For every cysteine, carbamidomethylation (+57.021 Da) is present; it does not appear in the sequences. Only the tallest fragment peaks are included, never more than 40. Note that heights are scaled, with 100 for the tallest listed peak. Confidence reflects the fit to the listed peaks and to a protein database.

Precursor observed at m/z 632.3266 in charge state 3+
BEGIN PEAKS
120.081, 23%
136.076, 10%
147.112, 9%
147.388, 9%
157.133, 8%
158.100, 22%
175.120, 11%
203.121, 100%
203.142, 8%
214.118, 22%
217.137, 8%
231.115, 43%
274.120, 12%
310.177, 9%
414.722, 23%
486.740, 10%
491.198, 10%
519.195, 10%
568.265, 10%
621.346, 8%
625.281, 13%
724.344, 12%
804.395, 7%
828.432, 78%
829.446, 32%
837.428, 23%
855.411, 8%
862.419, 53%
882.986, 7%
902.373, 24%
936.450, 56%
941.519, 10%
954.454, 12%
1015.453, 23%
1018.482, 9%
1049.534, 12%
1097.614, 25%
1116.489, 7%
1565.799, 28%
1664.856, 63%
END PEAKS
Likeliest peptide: MVVAMEHGVIPGNLHYK - probable
Formula: C85H135N23O22S2
Explained intensity: 55%
Cleavages seen: 7 of 16
Protein match: Fatty acid synthase (LOC113498344, A0A7E5W0P0)
Protein positions: 356-372
Taxon: Trichoplusia ni
Order not fixed by the main ion series: M1-V2, A4-H7, G8-V9, P11-H15
Peak identities:
mz,ion
203.121,a_2
828.432,y_7
1664.856,y_15
936.450,b_9-18
231.115,b_2
1565.799,y_14
1097.614,y_10
414.722,y_7(2+)
954.454,b_9
1049.534,b_10-18
136.076,immonium Y
941.519,y_8
147.112,y_1
310.177,y_2

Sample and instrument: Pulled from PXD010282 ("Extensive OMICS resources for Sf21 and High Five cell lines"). Organisms in this study: Spodoptera frugiperda and Trichoplusia ni. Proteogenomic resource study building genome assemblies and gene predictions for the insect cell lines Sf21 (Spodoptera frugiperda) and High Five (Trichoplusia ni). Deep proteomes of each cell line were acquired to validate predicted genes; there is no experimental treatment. Recorded for this sample: strain: High Five; material: cells; extract: tryptic peptides, high pH reversed-phase prefractionated; method: MaxQuant Andromeda peak list, HCD FTMS. Proteolysis was carried out with trypsin. The peak lists were processed by MaxQuant, which moves fragments of known charge to their 1+ m/z.